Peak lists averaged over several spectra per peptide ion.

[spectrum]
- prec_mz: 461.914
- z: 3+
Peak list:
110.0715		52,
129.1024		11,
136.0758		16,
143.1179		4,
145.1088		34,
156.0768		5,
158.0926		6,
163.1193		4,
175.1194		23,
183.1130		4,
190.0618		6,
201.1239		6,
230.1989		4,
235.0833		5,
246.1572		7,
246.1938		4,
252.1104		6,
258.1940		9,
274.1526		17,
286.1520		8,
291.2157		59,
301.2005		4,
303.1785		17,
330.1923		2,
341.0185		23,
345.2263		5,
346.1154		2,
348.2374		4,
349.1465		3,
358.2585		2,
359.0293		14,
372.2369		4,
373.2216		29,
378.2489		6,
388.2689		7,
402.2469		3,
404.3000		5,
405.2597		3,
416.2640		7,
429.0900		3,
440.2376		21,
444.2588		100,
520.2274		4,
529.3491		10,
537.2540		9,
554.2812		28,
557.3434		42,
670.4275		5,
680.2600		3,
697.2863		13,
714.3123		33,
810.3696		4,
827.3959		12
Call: [+144.1021]-EVAILC[+57.0215]NHQR - 99%
Modified residues: an iTRAQ 4-plex tag on the N-terminus and carbamidomethylation on C6; Formula: C55[13C]3H98N19[15N]O17S; Calculated mass: 1382.7211 Da; Matched intensity: 69%; Order not shown by the fragments: none
Fragment assignments: 110.0715 is imm H; 145.1088 is cleaved tag; 158.0926 is y_1-NH3; 175.1194 is y_1; 246.1572 is a_1; 252.1104 is internal NH; 274.1526 is b_1; 286.1520 is y_2-NH3; 303.1785 is y_2; 345.2263 is a_2; 349.1465 is y_5-NH3++; 373.2216 is b_2; 416.2640 is a_3; 440.2376 is y_3; 444.2588 is b_3; 529.3491 is a_4; 537.2540 is y_4-NH3; 554.2812 is y_4; 557.3434 is b_4; 670.4275 is b_5; 697.2863 is y_5-NH3; 714.3123 is y_5; 810.3696 is y_6-NH3; 827.3959 is y_6

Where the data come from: Origin (species): Plasmodium falciparum. The experiment used HCD for fragmentation.